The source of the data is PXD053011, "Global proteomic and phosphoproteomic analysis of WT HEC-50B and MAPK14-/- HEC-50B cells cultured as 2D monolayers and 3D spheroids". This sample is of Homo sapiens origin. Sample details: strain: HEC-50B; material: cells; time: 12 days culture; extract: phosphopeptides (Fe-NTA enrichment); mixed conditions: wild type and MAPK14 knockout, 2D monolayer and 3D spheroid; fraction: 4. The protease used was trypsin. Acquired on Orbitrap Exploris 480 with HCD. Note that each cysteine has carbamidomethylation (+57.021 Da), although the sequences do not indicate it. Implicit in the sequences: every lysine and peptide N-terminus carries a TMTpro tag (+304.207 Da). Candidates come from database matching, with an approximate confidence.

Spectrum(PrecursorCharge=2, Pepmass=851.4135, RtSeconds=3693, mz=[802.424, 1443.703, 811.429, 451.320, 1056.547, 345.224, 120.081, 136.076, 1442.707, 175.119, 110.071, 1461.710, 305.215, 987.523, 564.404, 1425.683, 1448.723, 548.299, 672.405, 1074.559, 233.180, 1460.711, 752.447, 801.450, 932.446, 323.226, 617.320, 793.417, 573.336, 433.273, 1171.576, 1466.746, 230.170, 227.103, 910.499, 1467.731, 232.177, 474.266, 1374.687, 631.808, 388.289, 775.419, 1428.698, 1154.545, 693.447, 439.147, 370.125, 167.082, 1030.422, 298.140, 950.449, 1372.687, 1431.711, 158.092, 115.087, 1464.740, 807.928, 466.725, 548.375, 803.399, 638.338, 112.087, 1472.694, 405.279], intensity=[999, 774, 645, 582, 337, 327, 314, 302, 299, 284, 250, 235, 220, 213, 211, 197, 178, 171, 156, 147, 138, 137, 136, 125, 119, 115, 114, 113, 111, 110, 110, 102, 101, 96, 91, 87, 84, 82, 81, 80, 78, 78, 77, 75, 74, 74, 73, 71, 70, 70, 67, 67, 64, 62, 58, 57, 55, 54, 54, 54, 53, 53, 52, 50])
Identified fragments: 112.087 (imm. R-NH3); 158.092 (y1-NH3); 175.119 (y1); 305.215 (cleaved tag); 345.224 (y3); 405.279 (a1); 433.273 (b1); 474.266 (y4); 548.299 (b2); 573.336 (y5); 617.320 (b3-H3PO4); 672.405 (y6); 801.450 (y7); 802.424 (p-H3PO4(2+)); 803.399 (b4-H3PO4); 932.446 (b5-H3PO4); 987.523 (y8); 1030.422 (b5); 1056.547 (y9-H3PO4); 1171.576 (y10-H3PO4)
Best candidate: QDS(ph)WEVVEGLR
Reliability: confident
Mods: phosphorylation on S3 | Molecular formula: C65[13C]7H114N17[15N]2O26P | Precursor error: +1.7 ppm | Matched intensity: 36% | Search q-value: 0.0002 | Source protein: Oxysterol-binding protein-related protein 3 (OSBPL3, Q9H4L5) | Protein's organism: Homo sapiens | Measured neutral mass: 1700.812 Da | Order not shown by the fragments: G9-L10